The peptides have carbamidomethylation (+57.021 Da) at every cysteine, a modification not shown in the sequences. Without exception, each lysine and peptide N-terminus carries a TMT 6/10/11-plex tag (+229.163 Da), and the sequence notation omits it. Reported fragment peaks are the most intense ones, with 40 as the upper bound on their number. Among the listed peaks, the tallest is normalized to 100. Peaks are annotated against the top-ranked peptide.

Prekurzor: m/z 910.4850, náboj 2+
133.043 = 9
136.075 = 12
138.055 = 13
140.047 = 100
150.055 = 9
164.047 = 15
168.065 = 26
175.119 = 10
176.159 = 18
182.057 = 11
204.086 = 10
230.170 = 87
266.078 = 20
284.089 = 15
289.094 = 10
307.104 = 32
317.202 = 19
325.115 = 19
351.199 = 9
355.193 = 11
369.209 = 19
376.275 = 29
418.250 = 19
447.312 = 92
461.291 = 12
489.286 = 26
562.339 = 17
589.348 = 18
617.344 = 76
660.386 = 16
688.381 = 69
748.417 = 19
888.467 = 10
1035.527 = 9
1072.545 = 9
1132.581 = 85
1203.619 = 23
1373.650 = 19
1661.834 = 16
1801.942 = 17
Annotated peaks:
376.275: y1 +K
447.312: y2 +A
562.339: y3 +D
748.417: y4 +W
1035.527: y7 +GTE
1132.581: y8 +P
1203.619: y9 +A
317.202: b1 +S
418.250: b2 +T
489.286: b3 +A
617.344: b4 +Q
688.381: b5 +A
1072.545: b9
1373.650: b11 +WD
461.291: a3
589.348: a4
660.386: a5
230.170: tag ion
Possible identities:
1. STAQAPGTEWDAK [0.99]
Monoisotopic mass: 1818.9518 Da
Error: +2.0 ppm
Matched intensity: 61%
Bonds covered: 10 of 12
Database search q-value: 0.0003
Protein match: Ciliary microtubule inner protein 2C (NEMVEDRAFT_v1g217678, A7SUG6)
Taxon: Nematostella vectensis
Neutral mass: 1818.955 Da
Order taken from the database: G7-E9

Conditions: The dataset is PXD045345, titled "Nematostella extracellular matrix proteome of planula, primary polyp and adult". The sample was prepared from Nematostella vectensis. The protein sample was treated with trypsin for digestion. Analysis was carried out on Q Exactive.